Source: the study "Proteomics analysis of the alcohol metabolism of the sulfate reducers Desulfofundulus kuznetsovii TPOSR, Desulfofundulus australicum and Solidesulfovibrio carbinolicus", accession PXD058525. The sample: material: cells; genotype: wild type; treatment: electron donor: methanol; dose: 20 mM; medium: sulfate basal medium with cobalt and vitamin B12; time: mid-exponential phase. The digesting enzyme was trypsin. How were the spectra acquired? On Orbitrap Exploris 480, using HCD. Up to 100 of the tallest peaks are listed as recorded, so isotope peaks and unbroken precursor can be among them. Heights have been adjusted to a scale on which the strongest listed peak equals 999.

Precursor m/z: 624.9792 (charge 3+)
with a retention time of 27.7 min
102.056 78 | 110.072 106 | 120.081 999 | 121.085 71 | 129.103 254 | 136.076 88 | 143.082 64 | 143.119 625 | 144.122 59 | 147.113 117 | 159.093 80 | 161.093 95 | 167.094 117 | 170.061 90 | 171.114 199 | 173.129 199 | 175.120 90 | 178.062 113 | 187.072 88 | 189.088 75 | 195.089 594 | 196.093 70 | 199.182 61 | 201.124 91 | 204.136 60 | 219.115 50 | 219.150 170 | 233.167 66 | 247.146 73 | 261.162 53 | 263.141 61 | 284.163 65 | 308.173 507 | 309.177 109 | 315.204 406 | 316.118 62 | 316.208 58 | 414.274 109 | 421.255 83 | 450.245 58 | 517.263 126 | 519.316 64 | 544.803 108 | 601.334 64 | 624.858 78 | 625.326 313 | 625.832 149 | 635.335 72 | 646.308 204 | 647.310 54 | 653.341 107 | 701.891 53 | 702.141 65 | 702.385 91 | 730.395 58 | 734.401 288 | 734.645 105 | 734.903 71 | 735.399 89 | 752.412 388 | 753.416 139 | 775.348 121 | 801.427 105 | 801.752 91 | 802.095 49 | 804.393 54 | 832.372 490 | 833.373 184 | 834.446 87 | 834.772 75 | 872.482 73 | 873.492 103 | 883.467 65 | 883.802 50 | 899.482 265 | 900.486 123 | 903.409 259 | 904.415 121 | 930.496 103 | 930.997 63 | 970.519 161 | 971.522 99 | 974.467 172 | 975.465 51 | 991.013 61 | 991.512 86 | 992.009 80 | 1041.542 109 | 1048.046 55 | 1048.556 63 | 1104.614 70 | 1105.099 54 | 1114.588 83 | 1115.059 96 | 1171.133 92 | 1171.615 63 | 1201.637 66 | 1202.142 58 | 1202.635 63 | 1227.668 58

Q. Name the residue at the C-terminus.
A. Lysine, K.

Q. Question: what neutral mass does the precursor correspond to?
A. That works out to 1871.916 Da: (m/z − 1.00728) × 3.

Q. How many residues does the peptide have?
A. 18 residues.

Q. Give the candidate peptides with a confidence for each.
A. AVHPFTVFAAGEESDPAK 0.99

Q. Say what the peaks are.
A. E immonium (102.06), H immonium (110.07), F immonium (120.08), F immonium M+1 (121.09), y1-H2O (129.10), AA internal (143.08), a2 (143.12), a2 M+1 (144.12), y1 (147.11), b2 (171.11), GE internal (187.07), y2-NH3 (201.12), FA internal (219.12), VF-CO internal (219.15), VF internal (247.15), b3 (308.17), b3 M+1 (309.18), y3 (315.20), GEE internal (316.12), y3 M+1 (316.21), b8²⁺ (450.25), y5 (517.26), b6-H2O (635.34), y6 (646.31), y6 M+1 (647.31), b6 (653.34), b7-H2O (734.40), b7-H2O M+1 (735.40), b7 (752.41), b7 M+1 (753.42), y7 (775.35), y8 (832.37), y8 M+1 (833.37), b8 (899.48), b8 M+1 (900.49), y9 (903.41), y9 M+1 (904.42), b9 (970.52), b9 M+1 (971.52)

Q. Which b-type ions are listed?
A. b2, b3, b6, b7, b8 and b9.

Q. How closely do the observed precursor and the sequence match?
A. The deviation from the calculated m/z of 624.9757 is +5.5 ppm.

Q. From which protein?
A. Sigma-54-dependent Fis family transcriptional regulator (C3Y92_01215, A0A4P6HFK0, Solidesulfovibrio carbinolicus), residues 238 to 255.

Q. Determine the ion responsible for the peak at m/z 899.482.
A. m/z 899.482 corresponds to b8, i.e. the first 8 residues (AVHPFTVF), charge 1+.